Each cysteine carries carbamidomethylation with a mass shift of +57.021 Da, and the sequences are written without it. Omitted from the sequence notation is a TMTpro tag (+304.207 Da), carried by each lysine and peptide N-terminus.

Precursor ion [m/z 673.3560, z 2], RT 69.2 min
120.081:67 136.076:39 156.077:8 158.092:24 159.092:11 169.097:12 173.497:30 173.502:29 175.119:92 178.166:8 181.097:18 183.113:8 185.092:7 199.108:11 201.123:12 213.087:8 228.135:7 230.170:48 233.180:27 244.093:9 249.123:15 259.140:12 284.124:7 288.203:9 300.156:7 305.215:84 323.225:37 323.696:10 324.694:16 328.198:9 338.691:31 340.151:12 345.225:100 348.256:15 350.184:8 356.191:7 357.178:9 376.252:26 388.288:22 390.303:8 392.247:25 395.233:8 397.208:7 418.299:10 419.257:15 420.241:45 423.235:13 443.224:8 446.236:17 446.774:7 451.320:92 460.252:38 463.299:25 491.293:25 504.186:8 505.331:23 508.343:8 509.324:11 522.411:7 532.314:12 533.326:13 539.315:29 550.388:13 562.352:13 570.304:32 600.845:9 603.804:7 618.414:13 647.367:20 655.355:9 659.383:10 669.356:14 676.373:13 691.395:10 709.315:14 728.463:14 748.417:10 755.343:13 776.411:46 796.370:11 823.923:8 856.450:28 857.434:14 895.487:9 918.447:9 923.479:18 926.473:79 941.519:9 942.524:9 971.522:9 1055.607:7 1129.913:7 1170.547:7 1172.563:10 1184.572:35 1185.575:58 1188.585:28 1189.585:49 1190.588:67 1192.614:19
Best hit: DINEFFTR
ID confidence: 0.98
Mods: only the fixed ones
Precursor mass error: -1.8 ppm
Cleavages seen: 6 of 7
Species: Rattus norvegicus
Neutral mass: 1344.697 Da
Stretches of unproven order: F6-T7
Peak annotations: 175.119: y1; 423.235: y3; 570.304: y4; 926.473: y7; 420.241: b1; 533.326: b2; 647.367: b3; 776.411: b4; 923.479: b5; 158.092: y1-NH3; 259.140: y2-NH3; 392.247: a1; 505.331: a2; 748.417: a4; 895.487: a5; 357.178: internal INE; 120.081: imm. F; 305.215: whole tag

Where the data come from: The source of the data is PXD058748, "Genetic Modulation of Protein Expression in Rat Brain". The sample material stems from Rattus norvegicus. Experimental condition: material: whole brain. The proteins had been digested by trypsin. The mass spectrometer used was Orbitrap Fusion, with HCD as the fragmentation method.